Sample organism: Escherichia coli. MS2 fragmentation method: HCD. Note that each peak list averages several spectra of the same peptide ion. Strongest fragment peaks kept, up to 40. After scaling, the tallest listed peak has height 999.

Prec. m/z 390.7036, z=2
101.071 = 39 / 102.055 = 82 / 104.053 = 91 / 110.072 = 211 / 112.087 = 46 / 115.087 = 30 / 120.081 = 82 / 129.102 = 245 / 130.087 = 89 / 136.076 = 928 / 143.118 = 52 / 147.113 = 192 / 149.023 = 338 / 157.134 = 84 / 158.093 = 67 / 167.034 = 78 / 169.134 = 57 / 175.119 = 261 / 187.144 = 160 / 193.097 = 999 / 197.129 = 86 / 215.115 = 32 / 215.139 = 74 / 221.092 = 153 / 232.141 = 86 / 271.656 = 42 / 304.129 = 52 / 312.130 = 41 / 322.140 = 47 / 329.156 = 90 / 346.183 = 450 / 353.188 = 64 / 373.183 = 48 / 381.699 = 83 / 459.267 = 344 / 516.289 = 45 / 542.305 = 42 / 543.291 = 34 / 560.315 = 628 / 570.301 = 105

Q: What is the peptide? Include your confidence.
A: GYTLNGR
How sure: very high, 99%

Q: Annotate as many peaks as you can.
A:
m/z 175.119: y1
m/z 232.141: y2
m/z 346.183: y3
m/z 459.267: y4
m/z 560.315: y5
m/z 221.092: b2
m/z 322.140: b3
m/z 158.093: y1-NH3
m/z 215.115: y2-NH3
m/z 329.156: y3-NH3
m/z 542.305: y5-H2O
m/z 543.291: y5-NH3
m/z 271.656: y5-H2O++
m/z 353.188: y6-H2O++
m/z 304.129: b3-H2O
m/z 193.097: a2
m/z 381.699: p-H2O++
m/z 187.144: internal TL-CO
m/z 197.129: internal TL-H2O
m/z 215.139: internal TL
m/z 112.087: R-NH3 immonium
m/z 136.076: Y immonium

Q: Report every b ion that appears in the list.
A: b2 and b3.

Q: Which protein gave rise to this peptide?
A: Protein GrpE (grpE, P09372), residues 177 to 183.

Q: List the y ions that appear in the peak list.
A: y1, y2, y3, y4 and y5.